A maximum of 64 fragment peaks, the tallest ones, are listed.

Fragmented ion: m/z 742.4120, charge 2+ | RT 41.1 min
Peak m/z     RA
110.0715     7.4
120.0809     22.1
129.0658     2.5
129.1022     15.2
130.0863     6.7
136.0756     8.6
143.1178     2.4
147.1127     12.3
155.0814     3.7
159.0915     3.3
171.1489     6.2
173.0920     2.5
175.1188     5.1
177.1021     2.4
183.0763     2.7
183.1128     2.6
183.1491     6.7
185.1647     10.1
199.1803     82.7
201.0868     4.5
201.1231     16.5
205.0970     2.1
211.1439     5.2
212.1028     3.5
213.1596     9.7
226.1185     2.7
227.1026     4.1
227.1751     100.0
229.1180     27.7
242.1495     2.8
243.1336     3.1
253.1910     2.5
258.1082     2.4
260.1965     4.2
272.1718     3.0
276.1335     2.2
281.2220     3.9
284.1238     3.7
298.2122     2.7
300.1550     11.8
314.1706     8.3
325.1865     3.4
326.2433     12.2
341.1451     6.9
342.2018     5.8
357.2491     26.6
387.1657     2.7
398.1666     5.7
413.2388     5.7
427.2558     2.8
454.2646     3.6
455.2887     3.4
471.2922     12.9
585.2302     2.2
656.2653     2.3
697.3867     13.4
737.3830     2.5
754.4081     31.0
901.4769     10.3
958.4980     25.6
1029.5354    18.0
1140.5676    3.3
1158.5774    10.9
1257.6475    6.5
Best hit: LLVEAGFGPENPLK
Assignment confidence: 0.99
Monoisotopic mass: 1482.8082 Da; Precursor error: +0.8 ppm; Cleavages seen: 11 of 13; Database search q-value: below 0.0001; Taxon: Aliivibrio salmonicida; Measured neutral mass: 1482.809 Da
Fragment assignments:
- imm(F), 120.0809
- AG internal, 129.0658
- y1-H2O, 129.1022
- y1-NH3, 130.0863
- y1, 147.1127
- GP internal, 155.0814
- EA-CO internal, 173.0920
- GF-CO internal, 177.1021
- EA-H2O internal, 183.0763
- PL-CO internal, 183.1491
- LV-CO internal, 185.1647
- a2, 199.1803
- EA internal, 201.0868
- VE-CO internal, 201.1231
- GF internal, 205.0970
- PL internal, 211.1439
- NP internal, 212.1028
- LV internal, 213.1596
- PE internal, 227.1026
- b2, 227.1751
- VE internal, 229.1180
- EAG internal, 258.1082
- y2, 260.1965
- AGF internal, 276.1335
- GPE internal, 284.1238
- VEA internal, 300.1550
- NPL internal, 325.1865
- b3, 326.2433
- PEN internal, 341.1451
- LVE internal, 342.2018
- y3, 357.2491
- GPEN internal, 398.1666
- LVEA internal, 413.2388
- y4-NH3, 454.2646
- b4, 455.2887
- y4, 471.2922
- y6, 697.3867
- y7-NH3, 737.3830
- y7, 754.4081
- y8, 901.4769
- y9, 958.4980
- y10, 1029.5354
- y11-H2O, 1140.5676
- y11, 1158.5774
- y12, 1257.6475

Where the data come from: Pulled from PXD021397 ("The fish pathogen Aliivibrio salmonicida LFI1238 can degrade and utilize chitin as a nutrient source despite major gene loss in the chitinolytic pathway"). Material from Aliivibrio salmonicida LFI1238 was analysed. Recorded for this sample: strain: LFI1238; medium: minimal medium with 1% beta-chitin as sole carbon source; time: mid-exponential phase. Proteins were proteolysed with trypsin. Measured on Q Exactive (HCD).